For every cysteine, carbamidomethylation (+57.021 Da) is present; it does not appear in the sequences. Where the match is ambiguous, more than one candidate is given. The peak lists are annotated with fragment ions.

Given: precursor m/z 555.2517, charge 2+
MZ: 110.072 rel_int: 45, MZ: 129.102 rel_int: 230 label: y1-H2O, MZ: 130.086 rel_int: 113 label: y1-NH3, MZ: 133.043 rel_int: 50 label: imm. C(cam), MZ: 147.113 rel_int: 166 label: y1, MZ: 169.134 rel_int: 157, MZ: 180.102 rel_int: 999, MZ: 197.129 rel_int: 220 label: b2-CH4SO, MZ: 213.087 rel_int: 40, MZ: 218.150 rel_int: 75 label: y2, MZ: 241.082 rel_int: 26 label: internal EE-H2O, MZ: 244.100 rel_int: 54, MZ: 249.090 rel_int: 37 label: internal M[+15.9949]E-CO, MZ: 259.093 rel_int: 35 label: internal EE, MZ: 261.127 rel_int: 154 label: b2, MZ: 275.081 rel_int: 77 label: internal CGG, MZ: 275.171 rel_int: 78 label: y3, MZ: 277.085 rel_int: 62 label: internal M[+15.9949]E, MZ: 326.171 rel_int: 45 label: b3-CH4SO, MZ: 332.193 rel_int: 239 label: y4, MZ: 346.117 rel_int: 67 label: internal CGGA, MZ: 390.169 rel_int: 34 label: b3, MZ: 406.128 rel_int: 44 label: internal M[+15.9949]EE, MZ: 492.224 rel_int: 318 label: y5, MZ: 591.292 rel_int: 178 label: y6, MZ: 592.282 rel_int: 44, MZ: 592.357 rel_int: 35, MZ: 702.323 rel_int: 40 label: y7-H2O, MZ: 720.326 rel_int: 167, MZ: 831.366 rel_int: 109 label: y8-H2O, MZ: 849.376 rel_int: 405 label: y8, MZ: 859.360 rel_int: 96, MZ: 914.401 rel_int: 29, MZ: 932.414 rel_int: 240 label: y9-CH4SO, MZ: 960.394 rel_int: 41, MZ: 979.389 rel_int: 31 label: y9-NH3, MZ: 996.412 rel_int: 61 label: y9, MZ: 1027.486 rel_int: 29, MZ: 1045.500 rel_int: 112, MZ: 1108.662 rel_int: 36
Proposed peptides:
1. LM[+15.9949]EEVCGGAK (very strong)
Share of listed intensity explained: 62%
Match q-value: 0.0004
Order not shown by the fragments: none

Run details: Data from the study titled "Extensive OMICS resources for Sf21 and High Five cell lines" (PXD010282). The study's record names Spodoptera frugiperda and Trichoplusia ni. Recorded for this sample: strain: Sf21; material: cells; extract: tryptic peptides, high pH reversed-phase prefractionated; method: MaxQuant Andromeda peak list, HCD FTMS. Protein cleavage by trypsin. Peaks come from MaxQuant's processed lists, in which most multiply charged fragments are given as 1+.